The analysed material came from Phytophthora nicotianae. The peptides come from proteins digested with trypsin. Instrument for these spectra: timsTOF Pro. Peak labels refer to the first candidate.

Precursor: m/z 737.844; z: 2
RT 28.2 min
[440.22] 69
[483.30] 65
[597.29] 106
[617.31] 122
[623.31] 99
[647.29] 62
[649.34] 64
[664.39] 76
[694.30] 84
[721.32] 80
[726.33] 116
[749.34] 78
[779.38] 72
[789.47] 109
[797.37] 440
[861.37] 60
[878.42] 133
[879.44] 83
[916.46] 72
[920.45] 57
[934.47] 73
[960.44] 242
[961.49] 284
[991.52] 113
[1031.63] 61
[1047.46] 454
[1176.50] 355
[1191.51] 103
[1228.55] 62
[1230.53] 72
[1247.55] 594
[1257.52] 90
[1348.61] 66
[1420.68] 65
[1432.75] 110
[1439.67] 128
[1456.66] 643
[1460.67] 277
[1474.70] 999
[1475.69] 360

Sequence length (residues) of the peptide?
13 residues long.

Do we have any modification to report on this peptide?
None to report.

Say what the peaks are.
597.29 y_5, 726.33 y_6, 749.34 b_7, 797.37 y_7, 861.37 b_8-NH3, 960.44 y_8, 1047.46 y_9, 1176.50 y_10, 1230.53 y_11-NH3, 1247.55 y_11

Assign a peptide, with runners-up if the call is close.
NIAESYAEYMAGR
P(correct): 0.99
Alternative assignments: none